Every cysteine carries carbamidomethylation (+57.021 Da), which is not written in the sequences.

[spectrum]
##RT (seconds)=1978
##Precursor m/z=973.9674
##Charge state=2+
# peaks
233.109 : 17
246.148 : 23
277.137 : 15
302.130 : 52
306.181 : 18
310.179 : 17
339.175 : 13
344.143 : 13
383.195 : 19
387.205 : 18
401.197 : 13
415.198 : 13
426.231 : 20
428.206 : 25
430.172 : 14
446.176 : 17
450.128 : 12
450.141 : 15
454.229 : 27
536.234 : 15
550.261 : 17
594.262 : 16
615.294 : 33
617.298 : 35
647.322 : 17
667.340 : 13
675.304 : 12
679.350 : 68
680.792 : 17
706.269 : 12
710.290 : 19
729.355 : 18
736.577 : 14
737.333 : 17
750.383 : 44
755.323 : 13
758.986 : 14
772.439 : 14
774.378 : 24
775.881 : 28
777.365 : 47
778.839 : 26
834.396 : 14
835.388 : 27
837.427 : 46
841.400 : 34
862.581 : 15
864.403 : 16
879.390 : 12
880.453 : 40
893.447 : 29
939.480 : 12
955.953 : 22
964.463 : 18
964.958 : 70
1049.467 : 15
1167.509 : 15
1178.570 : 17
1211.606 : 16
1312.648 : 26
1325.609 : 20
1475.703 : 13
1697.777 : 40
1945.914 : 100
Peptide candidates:
1. AETVAYNDFVSAGSFAAAR [good, 90%]
Chemical formula: C86H127N23O29; Precursor error: +1.7 ppm; Explained intensity: 30%; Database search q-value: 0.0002; Source protein: Obg-like ATPase 1 (LOC104249722, A0A1U7YRC2); Measured neutral mass: 1945.920 Da
Peak assignments: {"964.958": "p-H2O²⁺", "679.350": "y7", "302.130": "b3", "837.427": "y9", "750.383": "y8", "617.298": "b6-H2O", "454.229": "b5-H2O", "1312.648": "y13", "1325.609": "b13", "383.195": "b4-H2O", "729.355": "y14-H2O²⁺", "401.197": "b4", "1475.703": "y14"}

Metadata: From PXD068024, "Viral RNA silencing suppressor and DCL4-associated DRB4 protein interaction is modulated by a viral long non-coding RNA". Source organism: Nicotiana benthamiana. Sample details: material: leaf; treatment: TurboID-EYFP-p14 (bait); extract: streptavidin enrichment of biotinylated proteins; dose: 200 µM biotin; time: 40 h post-infiltration plus 6 h biotin; method: timsTOF Pro 2, DDA. The sample was digested using trypsin.